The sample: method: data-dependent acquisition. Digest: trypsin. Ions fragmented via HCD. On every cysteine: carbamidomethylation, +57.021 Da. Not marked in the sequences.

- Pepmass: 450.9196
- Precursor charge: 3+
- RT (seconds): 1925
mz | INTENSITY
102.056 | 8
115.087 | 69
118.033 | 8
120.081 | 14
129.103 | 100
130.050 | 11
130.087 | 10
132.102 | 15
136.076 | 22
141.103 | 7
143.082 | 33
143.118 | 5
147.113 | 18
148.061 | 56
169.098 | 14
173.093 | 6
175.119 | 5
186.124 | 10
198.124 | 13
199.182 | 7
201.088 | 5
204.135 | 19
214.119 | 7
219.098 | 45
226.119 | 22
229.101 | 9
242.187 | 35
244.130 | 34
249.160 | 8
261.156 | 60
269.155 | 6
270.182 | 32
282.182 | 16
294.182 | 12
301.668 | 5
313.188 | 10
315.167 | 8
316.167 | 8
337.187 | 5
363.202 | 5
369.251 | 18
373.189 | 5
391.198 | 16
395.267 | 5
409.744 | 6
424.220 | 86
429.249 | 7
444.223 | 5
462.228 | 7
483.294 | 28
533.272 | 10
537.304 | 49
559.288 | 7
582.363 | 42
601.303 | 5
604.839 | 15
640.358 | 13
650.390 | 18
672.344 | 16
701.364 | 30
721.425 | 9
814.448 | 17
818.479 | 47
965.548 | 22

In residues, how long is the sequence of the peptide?
Its length is 13 residues.

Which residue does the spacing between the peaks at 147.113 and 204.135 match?
Subtraction gives 57.022, which matches the residue mass of glycine (G) (57.021).

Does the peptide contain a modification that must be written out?
Yes, the peptide bears deamidation on N3.

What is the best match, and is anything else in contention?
{"AAN[Deamidated]KFPAIIYGGK": "firm"}

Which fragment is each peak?
115.087,a(2)
120.081,imm. F
129.103,y(1)-18
130.087,y(1)-17
136.076,imm. Y
141.103,internal PA-28
143.082,b(2)
147.113,y(1)
169.098,internal PA
186.124,y(2)-18
204.135,y(2)
244.130,y(3)-17
261.156,y(3)
269.155,y(5)(2+)
282.182,internal PAI
315.167,internal AN[Deamidated]K
316.167,internal FPA
391.198,internal N[Deamidated]KF
395.267,internal PAII
409.744,y(8)(2+)
424.220,y(4)
429.249,internal FPAI
533.272,b(5)
537.304,y(5)
604.839,y(11)(2+)
640.358,y(12)(2+)
650.390,y(6)
701.364,b(7)
721.425,y(7)
814.448,b(8)
818.479,y(8)
965.548,y(9)

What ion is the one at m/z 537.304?
For m/z 537.304, the assignment is y(5): the last 5 residues (IYGGK), charge 1+.

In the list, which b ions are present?
b2, b5, b7 and b8.

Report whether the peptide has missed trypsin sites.
Missed sites: 1, after K4.